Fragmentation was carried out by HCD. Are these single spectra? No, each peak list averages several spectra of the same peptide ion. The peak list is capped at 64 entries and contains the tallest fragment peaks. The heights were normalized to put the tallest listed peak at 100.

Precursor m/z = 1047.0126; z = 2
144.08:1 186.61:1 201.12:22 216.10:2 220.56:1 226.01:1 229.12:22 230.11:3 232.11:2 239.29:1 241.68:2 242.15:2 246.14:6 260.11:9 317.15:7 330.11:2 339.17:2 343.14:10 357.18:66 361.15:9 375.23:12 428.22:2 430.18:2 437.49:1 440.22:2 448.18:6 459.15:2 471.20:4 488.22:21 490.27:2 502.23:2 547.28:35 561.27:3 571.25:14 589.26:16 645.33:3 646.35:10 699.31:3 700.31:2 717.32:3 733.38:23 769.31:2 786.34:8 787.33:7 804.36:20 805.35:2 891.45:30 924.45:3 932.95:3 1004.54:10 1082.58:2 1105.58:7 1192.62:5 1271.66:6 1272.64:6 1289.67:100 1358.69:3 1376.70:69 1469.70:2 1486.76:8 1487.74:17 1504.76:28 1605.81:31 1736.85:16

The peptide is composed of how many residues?
A total of 20 residues.

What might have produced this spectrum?
#1 DIQMTQSPSTLSASVGDRVT	0.99

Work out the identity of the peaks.
201.12 -> a2; 216.10 -> internal QS; 229.12 -> b2; 230.11 -> internal TQ; 232.11 -> internal QM-CO; 242.15 -> internal IQ; 260.11 -> internal QM; 317.15 -> internal TQS; 339.17 -> b3-H2O; 343.14 -> internal QMT-H2O; 357.18 -> b3; 361.15 -> internal QMT; 375.23 -> y3; 428.22 -> internal VGDR; 448.18 -> internal MTQS; 488.22 -> b4; 490.27 -> y4; 547.28 -> y5; 561.27 -> a5; 571.25 -> b5-H2O; 589.26 -> b5; 645.33 -> y13++; 646.35 -> y6; 699.31 -> b6-H2O; 700.31 -> b6-NH3; 717.32 -> b6; 733.38 -> y7; 786.34 -> b7-H2O; 787.33 -> b7-NH3; 804.36 -> b7; 805.35 -> b7 isotope; 891.45 -> y9; 924.45 -> y18-NH3++; 932.95 -> y18++; 1004.54 -> y10; 1105.58 -> y11; 1192.62 -> y12; 1271.66 -> y13-H2O; 1272.64 -> y13-NH3; 1289.67 -> y13; 1358.69 -> y14-H2O; 1376.70 -> y14; 1486.76 -> y15-H2O; 1487.74 -> y15-NH3; 1504.76 -> y15; 1605.81 -> y16; 1736.85 -> y17